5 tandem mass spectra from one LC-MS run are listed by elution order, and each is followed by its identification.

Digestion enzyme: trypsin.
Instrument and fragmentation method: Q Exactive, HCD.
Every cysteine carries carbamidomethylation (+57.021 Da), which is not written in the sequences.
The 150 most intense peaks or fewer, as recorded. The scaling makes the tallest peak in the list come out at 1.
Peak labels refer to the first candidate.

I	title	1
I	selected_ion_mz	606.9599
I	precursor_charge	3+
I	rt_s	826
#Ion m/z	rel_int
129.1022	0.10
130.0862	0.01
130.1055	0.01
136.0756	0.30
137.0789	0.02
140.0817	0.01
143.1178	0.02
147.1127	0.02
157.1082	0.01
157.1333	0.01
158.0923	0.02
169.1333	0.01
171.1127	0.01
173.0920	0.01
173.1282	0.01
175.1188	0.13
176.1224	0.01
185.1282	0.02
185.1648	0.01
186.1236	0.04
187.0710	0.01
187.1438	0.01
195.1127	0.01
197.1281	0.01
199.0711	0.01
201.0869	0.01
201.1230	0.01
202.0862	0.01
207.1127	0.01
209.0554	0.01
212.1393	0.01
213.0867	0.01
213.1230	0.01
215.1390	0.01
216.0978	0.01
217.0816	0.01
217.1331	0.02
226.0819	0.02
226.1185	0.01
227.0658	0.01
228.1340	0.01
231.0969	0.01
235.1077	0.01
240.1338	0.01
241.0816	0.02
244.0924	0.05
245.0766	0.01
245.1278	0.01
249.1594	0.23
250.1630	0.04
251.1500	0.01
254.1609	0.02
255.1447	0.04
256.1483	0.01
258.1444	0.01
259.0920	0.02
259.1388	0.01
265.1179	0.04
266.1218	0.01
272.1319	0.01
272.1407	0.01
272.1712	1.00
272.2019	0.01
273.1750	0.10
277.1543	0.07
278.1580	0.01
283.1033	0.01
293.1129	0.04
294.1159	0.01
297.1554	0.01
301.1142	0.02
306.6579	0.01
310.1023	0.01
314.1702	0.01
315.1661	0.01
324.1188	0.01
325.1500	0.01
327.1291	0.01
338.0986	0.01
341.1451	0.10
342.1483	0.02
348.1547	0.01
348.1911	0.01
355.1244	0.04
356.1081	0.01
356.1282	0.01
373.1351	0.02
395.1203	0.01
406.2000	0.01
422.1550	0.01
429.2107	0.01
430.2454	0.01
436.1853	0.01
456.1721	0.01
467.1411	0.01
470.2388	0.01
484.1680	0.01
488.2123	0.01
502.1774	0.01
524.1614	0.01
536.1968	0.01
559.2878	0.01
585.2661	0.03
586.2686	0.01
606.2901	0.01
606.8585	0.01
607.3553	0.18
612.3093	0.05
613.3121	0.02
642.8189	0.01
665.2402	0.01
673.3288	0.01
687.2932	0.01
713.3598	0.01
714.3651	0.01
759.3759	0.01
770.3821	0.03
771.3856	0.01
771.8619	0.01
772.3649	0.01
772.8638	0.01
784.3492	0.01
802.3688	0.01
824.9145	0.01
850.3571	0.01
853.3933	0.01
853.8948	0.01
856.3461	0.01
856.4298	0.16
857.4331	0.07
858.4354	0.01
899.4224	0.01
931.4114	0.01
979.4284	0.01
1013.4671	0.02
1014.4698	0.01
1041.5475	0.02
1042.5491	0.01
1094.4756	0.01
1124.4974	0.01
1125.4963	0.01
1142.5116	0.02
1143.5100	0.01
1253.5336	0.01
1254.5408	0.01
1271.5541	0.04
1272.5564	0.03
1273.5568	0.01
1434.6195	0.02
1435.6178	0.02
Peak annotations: 175.1188 y1, 272.1712 y2, 612.3093 y5, 306.6579 y5(2+), 759.3759 y6, 856.4298 y7, 1041.5475 y9, 642.8189 y11(2+), 771.8619 y13(2+), 853.3933 y14(2+), 277.1543 b2, 406.2000 b3, 157.1082 y1-H2O, 158.0923 y1-NH3, 254.1609 y2-H2O, 255.1447 y2-NH3, 249.1594 a2, 186.1236 int GK, 187.0710 int EG, 213.0867 int DP, 216.0978 int EN-CO, 217.1331 int PF-CO, 226.0819 int EN-H2O, 226.1185 int PQ, 231.0969 int EE-CO, 241.0816 int EE-H2O, 244.0924 int EN, 245.1278 int PF, 259.0920 int EE, 265.1179 int YE-CO, 283.1033 int NEG-H2O, 293.1129 int YE, 297.1554 int EGK-H2O, 301.1142 int NEG, 315.1661 int EGK, 341.1451 int PQD, 355.1244 int EEN-H2O, 373.1351 int EEN, 422.1550 int YEE, 429.2107 int NEGK, 430.2454 int GKPF, 470.2388 int PFPQ, 488.2123 int FPQD, 502.1774 int EENE, 536.1968 int YEEN, 585.2661 int PFPQD, 136.0756 imm Y, 137.0789 imm Y iso1, 176.1224 y1 iso1, 250.1630 a2 iso1, 256.1483 y2-NH3 iso1, 266.1218 int YE-CO iso1, 273.1750 y2 iso1, 278.1580 b2 iso1, 294.1159 int YE iso1, 342.1483 int PQD iso1, 356.1282 int EEN-H2O iso1, 586.2686 int PFPQD iso1, 613.3121 y5 iso1, 772.3649 y13(2+) iso1, 772.8638 y13(2+) iso2, 853.8948 y14(2+) iso1, 857.4331 y7 iso1, 858.4354 y7 iso2, 1042.5491 y9 iso1
Putative peptide: IYEENEGKPFPQDPR (0.90)

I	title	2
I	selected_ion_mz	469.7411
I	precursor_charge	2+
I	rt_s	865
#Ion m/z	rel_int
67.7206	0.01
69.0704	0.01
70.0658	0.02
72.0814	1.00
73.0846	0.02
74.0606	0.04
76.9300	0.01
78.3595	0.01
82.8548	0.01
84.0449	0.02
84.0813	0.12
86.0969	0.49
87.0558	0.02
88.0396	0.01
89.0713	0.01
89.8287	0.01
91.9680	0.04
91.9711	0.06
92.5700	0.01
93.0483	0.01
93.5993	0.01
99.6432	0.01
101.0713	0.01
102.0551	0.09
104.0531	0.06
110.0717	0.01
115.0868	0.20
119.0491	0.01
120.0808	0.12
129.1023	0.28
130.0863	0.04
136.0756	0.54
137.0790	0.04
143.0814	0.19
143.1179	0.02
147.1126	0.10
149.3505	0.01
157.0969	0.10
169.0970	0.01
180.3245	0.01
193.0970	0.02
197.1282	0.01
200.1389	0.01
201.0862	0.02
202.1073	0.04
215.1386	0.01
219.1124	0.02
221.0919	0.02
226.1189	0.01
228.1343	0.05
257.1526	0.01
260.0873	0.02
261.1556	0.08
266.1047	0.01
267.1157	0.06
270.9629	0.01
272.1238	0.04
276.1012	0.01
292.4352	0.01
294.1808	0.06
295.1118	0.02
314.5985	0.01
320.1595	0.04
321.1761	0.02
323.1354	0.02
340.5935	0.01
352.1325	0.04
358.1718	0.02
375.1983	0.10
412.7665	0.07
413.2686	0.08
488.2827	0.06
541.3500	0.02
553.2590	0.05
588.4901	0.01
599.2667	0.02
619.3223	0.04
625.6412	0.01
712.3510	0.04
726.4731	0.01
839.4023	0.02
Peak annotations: 147.1126 y1, 261.1556 y2, 375.1983 y3, 488.2827 y4, 619.3223 y5, 839.4023 y7, 157.0969 b2, 320.1595 b3, 130.0863 y1-NH3, 358.1718 y3-NH3, 129.1023 a2, 193.0970 int GY-CO, 200.1389 int LN-CO, 221.0919 int GY, 228.1343 int LN, 267.1157 int YM-CO, 295.1118 int YM, 352.1325 int GYM, 72.0814 imm V, 84.0813 imm K-NH3, 86.0969 imm L/I, 87.0558 imm N, 104.0531 imm M, 136.0756 imm Y, 73.0846 imm V iso1, 137.0790 imm Y iso1
Putative peptide: VGYMLNNK (0.99)

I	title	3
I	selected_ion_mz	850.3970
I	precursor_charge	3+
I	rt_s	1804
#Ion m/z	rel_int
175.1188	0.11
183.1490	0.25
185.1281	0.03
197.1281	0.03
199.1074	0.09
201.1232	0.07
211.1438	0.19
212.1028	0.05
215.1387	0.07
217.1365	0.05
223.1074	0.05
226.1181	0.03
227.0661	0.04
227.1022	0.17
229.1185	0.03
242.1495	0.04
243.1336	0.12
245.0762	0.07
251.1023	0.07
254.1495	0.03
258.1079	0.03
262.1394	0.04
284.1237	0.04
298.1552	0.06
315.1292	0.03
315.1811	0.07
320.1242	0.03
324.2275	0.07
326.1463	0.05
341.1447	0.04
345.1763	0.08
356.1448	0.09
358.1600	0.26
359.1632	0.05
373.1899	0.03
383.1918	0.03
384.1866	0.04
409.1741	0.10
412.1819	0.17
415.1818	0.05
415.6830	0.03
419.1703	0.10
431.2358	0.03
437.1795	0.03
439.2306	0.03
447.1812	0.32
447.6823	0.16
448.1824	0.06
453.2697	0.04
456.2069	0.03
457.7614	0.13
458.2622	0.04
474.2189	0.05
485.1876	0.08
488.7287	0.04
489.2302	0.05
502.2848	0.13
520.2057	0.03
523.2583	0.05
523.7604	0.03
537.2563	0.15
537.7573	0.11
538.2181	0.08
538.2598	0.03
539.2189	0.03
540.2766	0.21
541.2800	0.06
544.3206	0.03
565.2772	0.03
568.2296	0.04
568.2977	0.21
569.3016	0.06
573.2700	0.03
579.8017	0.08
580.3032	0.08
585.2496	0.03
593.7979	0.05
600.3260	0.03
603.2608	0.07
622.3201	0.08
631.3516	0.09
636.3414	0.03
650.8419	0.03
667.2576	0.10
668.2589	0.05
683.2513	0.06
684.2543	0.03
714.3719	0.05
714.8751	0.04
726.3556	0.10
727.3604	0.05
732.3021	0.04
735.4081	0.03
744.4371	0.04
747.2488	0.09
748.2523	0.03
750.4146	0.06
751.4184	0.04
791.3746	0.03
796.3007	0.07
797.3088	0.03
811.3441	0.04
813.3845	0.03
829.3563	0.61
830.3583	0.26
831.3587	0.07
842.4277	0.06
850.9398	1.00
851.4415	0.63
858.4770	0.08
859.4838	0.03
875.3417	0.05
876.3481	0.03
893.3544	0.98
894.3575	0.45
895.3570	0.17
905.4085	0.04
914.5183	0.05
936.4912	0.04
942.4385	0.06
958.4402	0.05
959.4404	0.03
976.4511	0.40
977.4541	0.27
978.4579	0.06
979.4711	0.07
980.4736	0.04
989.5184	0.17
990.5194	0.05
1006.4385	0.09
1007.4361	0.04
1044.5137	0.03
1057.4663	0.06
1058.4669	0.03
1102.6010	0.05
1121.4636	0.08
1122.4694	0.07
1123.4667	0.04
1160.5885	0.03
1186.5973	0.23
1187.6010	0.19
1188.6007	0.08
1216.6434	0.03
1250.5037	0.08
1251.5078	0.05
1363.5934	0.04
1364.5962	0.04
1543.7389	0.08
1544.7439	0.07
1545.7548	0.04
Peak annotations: 262.1394 y2, 409.1741 y3, 538.2181 y4, 667.2576 y5, 796.3007 y6, 893.3544 y7, 447.1812 y7(2+), 1006.4385 y8, 1121.4636 y9, 1250.5037 y10, 1363.5934 y11, 251.1023 b2, 437.1795 b3, 565.2772 b4, 791.3746 b6, 905.4085 b8, 976.4511 b9, 488.7287 b9(2+), 537.2563 b10(2+), 1186.5973 b11, 593.7979 b11(2+), 1543.7389 b14, 345.1763 y3-CH4SO, 474.2189 y4-CH4SO, 520.2057 y4-H2O, 603.2608 y5-CH4SO, 732.3021 y6-CH4SO, 829.3563 y7-CH4SO, 875.3417 y7-H2O, 415.1818 y7-CH4SO(2+), 942.4385 y8-CH4SO, 1057.4663 y9-CH4SO, 419.1703 b3-H2O, 958.4402 b9-H2O, 223.1074 a2, 226.1181 int GAP, 284.1237 int PEG, 315.1292 int EGGA, 324.2275 int PII, 341.1447 int PEGG, 356.1448 int PEE, 358.1600 int IED, 412.1819 int PEGGA, 453.2697 int PIIE, 485.1876 int PEEE, 541.2800 int WKPE, 568.2977 int PIIED, 747.2488 int PEEEM(+15.99)D, 359.1632 int IED iso1, 415.6830 y7-CH4SO(2+) iso1, 447.6823 y7(2+) iso1, 448.1824 y7(2+) iso2, 489.2302 b9(2+) iso1, 537.7573 b10(2+) iso1, 538.2598 b10(2+) iso2, 539.2189 y4 iso1, 569.3016 int PIIED iso1, 668.2589 y5 iso1, 748.2523 int PEEEM(+15.99)D iso1, 797.3088 y6 iso1, 830.3583 y7-CH4SO iso1, 831.3587 y7-CH4SO iso2, 876.3481 y7-H2O iso1, 894.3575 y7 iso1, 895.3570 y7 iso2, 959.4404 b9-H2O iso1, 977.4541 b9 iso1, 978.4579 b9 iso2, 1007.4361 y8 iso1, 1058.4669 y9-CH4SO iso1, 1122.4694 y9 iso1, 1123.4667 y9 iso2, 1187.6010 b11 iso1, 1188.6007 b11 iso2, 1251.5078 y10 iso1, 1364.5962 y11 iso1, 1544.7439 b14 iso1, 1545.7548 b14 iso2
Putative peptide: YSWKPEGGAPIIEDIPEEEM(+15.99)DK (0.99)

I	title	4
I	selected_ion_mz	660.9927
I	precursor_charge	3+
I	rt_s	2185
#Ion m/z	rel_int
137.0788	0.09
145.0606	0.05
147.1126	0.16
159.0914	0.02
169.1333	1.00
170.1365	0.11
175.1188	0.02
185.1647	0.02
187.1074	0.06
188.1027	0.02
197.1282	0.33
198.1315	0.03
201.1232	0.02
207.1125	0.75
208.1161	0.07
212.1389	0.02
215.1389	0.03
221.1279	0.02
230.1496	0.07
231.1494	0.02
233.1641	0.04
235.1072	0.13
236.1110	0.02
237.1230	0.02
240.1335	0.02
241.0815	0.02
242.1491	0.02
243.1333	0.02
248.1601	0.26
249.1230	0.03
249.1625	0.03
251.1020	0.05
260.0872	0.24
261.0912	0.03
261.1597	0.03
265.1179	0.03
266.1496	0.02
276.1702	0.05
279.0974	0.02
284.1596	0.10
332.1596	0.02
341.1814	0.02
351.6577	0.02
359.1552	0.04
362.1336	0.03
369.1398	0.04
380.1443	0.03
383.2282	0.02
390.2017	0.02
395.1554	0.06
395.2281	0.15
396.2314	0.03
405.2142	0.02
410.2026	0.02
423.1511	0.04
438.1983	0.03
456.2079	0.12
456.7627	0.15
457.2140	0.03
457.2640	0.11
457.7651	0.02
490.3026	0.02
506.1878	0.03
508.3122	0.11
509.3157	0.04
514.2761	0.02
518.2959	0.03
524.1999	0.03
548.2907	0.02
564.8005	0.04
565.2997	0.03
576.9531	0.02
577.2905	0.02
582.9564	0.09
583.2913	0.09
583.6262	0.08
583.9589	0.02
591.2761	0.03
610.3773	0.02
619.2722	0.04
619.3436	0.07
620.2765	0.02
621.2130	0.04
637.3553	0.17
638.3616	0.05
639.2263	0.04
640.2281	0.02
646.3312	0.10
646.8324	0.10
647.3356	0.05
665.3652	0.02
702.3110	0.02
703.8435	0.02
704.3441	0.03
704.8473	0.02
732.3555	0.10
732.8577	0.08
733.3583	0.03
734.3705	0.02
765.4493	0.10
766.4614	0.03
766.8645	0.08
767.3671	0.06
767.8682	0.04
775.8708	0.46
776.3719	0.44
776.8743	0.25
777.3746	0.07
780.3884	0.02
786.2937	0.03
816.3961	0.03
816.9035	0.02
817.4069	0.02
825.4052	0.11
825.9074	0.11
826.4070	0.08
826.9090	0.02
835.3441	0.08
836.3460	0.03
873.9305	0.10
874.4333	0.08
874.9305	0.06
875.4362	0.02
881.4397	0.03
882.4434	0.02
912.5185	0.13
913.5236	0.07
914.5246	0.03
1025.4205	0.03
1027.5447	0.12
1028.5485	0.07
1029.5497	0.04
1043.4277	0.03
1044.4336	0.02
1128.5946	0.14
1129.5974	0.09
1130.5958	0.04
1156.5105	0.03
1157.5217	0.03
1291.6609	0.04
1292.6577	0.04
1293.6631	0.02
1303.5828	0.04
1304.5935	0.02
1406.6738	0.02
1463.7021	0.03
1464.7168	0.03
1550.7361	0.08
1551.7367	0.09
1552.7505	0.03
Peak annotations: 147.1126 y1, 248.1601 y2, 395.2281 y3, 508.3122 y4, 637.3553 y5, 765.4493 y6, 383.2282 y6(2+), 912.5185 y7, 456.7627 y7(2+), 1027.5447 y8, 514.2761 y8(2+), 1128.5946 y9, 564.8005 y9(2+), 1291.6609 y10, 646.3312 y10(2+), 1406.6738 y11, 703.8435 y11(2+), 1463.7021 y12, 732.3555 y12(2+), 1550.7361 y13, 775.8708 y13(2+), 825.4052 y14(2+), 873.9305 y15(2+), 582.9564 y15(3+), 235.1072 b2, 332.1596 b3, 230.1496 y2-H2O, 490.3026 y4-H2O, 619.3436 y5-H2O, 766.8645 y13-H2O(2+), 816.3961 y14-H2O(2+), 207.1125 a2, 145.0606 int SG, 169.1333 int PV-CO, 187.1074 int VS, 197.1282 int PV, 215.1389 int EL-CO, 221.1279 int FT-CO, 233.1641 int LF-CO, 237.1230 int YT-CO, 243.1333 int EL, 249.1230 int FT, 251.1020 int DY-CO, 260.0872 int SGD, 261.1597 int LF, 265.1179 int YT, 266.1496 int PVS-H2O, 276.1702 int FK, 279.0974 int DY, 284.1596 int PVS, 341.1814 int PVSG, 359.1552 int VSGD, 362.1336 int DYT-H2O, 380.1443 int DYT, 390.2017 int ELF, 405.2142 int FKE, 423.1511 int SGDY, 456.2079 int PVSGD, 518.2959 int FKEL, 619.2722 int PVSGDY, 170.1365 int PV-CO iso1, 198.1315 int PV iso1, 208.1161 a2 iso1, 236.1110 b2 iso1, 249.1625 y2 iso1, 261.0912 int SGD iso1, 396.2314 y3 iso1, 457.2140 int PVSGD iso1, 457.2640 y7(2+) iso1, 457.7651 y7(2+) iso2, 509.3157 y4 iso1, 565.2997 y9(2+) iso1, 583.2913 y15(3+) iso1, 583.6262 y15(3+) iso2, 583.9589 y15(3+) iso3, 620.2765 int PVSGDY iso1, 638.3616 y5 iso1, 646.8324 y10(2+) iso1, 647.3356 y10(2+) iso2, 704.3441 y11(2+) iso1, 704.8473 y11(2+) iso2, 732.8577 y12(2+) iso1, 733.3583 y12(2+) iso2, 767.3671 y13-H2O(2+) iso1, 767.8682 y13-H2O(2+) iso2, 776.3719 y13(2+) iso1, 776.8743 y13(2+) iso2, 777.3746 y13(2+) iso3, 816.9035 y14-H2O(2+) iso1, 817.4069 y14-H2O(2+) iso2, 825.9074 y14(2+) iso1, 826.4070 y14(2+) iso2, 826.9090 y14(2+) iso3, 874.4333 y15(2+) iso1, 874.9305 y15(2+) iso2, 875.4362 y15(2+) iso3, 913.5236 y7 iso1, 914.5246 y7 iso2, 1028.5485 y8 iso1, 1029.5497 y8 iso2, 1129.5974 y9 iso1, 1130.5958 y9 iso2, 1292.6577 y10 iso1, 1293.6631 y10 iso2, 1464.7168 y12 iso1, 1551.7367 y13 iso1, 1552.7505 y13 iso2
Putative peptide: AYPVSGDYTDFKELFTK (0.99)

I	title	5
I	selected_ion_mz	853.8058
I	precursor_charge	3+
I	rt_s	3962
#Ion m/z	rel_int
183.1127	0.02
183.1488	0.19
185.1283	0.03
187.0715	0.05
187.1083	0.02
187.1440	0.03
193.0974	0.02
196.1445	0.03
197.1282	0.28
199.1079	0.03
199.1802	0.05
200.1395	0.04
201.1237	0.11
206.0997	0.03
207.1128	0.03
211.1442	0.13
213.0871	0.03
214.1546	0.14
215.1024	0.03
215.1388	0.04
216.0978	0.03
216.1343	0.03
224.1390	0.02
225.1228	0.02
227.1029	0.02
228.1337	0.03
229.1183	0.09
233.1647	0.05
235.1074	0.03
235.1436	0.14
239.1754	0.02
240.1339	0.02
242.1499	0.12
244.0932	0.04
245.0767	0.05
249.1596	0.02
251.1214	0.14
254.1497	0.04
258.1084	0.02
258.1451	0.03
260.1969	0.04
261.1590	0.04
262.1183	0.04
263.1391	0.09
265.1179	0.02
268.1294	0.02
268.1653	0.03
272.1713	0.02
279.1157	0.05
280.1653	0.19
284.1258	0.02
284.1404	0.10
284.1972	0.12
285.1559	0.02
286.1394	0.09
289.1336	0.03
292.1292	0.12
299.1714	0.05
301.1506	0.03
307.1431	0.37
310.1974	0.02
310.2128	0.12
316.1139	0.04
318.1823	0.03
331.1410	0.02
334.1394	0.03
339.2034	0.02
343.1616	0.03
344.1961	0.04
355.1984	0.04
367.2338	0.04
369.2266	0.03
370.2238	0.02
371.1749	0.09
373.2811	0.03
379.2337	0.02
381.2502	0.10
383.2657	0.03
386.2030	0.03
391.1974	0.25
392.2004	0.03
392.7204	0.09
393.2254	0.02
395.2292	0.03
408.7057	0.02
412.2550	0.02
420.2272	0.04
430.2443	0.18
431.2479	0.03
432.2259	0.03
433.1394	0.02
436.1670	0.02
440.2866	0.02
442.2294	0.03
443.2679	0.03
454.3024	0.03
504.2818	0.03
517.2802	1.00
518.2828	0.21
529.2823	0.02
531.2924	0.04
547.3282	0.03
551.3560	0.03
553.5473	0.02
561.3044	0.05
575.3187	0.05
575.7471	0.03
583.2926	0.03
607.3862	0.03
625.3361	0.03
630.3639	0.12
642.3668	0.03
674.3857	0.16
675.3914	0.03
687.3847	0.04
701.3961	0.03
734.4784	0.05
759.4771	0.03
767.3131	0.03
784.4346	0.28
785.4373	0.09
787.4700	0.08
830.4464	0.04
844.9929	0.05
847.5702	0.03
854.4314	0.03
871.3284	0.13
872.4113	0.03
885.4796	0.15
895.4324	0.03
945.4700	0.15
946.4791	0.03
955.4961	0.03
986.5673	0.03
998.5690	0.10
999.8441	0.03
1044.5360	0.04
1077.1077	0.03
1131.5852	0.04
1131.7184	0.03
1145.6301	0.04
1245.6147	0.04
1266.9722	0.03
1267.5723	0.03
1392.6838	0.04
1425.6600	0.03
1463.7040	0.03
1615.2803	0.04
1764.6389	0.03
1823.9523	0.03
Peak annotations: 307.1431 y2, 420.2272 y3, 517.2802 y4, 630.3639 y5, 701.3961 y6, 830.4464 y7, 945.4700 y8, 1044.5360 y9, 1245.6147 y11, 1392.6838 y12, 263.1391 b2, 391.1974 b3, 504.2818 b4, 561.3044 b5, 674.3857 b6, 787.4700 b7, 289.1336 y2-H2O, 235.1436 a2, 759.4771 a7, 284.1972 int IGI, 299.1714 int QIG, 301.1506 int NSV, 310.2128 int IPV, 316.1139 int DEA, 371.1749 int PLC, 381.2502 int GIIP, 412.2550 int QIGI, 392.2004 b3 iso1, 518.2828 y4 iso1, 675.3914 b6 iso1, 946.4791 y8 iso1
Putative peptide: VYQIGIIPVIAFNSVDEALPLCK (0.99)